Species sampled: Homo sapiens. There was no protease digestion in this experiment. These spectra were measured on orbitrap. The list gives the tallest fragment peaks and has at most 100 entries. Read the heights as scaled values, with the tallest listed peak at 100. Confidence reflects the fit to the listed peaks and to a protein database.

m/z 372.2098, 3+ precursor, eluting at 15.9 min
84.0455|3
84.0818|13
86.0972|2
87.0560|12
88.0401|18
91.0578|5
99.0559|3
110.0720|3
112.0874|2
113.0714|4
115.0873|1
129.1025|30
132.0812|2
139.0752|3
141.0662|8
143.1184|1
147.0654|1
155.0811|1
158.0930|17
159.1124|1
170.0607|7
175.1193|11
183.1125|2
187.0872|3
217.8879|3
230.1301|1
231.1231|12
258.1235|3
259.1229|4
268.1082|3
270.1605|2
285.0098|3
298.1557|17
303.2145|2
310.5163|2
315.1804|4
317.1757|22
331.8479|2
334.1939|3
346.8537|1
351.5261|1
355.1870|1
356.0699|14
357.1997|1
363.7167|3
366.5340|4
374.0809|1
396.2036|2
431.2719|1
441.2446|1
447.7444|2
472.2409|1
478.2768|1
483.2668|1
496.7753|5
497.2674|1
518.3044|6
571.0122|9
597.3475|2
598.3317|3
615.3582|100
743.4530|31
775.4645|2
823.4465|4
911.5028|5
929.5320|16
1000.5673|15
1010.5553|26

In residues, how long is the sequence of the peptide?
Residues: 9.

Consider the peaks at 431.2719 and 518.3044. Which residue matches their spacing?
The spacing of 87.0325 matches serine (S), whose residue mass is 87.0320.

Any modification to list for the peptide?
No, none to report.

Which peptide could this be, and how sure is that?
NAWKPSQKR (99%)

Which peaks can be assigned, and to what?
615.3582 y5+; 743.4530 y6+; 158.0930 a2+; 929.5320 y7+; 1000.5673 y8+; 84.0818 imm(K-NH3); 87.0560 a1+; 175.1193 y1+; 518.3044 y4+; 366.5340 precursor-NH3+++; 315.1804 internal WK; 84.0455 imm(Q-NH3); 598.3317 y5-NH3+; 363.7167 y6-NH3++; 258.1235 internal AW; 334.1939 y8+++; 112.0874 imm(R-NH3); 303.2145 y2+; 310.5163 y7+++; 597.3475 y5-H2O+; 230.1301 internal AW-CO; 431.2719 y3+; 441.2446 internal KPSQ